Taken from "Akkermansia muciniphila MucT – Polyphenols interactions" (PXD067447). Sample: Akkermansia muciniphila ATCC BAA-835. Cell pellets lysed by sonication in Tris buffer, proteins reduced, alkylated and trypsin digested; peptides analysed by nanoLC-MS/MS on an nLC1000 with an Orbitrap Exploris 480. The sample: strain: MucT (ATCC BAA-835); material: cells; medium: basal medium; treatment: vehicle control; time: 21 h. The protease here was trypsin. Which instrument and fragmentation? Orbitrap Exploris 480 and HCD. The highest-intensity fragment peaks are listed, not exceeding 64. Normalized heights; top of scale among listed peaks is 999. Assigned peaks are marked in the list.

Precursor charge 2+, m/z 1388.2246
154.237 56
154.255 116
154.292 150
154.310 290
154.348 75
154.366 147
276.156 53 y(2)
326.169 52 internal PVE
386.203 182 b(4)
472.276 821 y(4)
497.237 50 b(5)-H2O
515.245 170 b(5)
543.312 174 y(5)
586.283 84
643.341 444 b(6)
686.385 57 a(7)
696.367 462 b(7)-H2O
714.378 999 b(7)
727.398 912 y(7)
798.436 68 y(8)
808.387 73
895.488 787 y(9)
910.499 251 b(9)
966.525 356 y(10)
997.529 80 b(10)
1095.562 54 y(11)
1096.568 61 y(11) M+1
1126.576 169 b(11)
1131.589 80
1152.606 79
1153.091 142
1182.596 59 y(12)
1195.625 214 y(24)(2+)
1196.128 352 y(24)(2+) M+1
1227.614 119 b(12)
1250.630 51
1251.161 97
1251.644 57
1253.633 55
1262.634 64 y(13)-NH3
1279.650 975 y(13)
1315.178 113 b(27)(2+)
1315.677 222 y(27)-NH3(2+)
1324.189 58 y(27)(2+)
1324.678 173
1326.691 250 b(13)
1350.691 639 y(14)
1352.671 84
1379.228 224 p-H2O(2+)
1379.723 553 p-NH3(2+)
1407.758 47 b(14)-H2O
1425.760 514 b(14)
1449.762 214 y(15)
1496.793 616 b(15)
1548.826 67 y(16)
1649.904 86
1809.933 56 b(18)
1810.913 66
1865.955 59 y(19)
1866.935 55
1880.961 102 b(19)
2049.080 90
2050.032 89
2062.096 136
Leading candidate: KAADEKAPVSETVVAPSEAPAPSAPVEK, probability 99%
Mods: none
Theoretical neutral mass: 2774.4338 Da
Mass error: +0.3 ppm
Matched intensity: 83%
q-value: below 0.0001
Source protein: Uncharacterized protein (Amuc_1129, B2UR70)
Taxon: Akkermansia muciniphila
Neutral mass: 2774.435 Da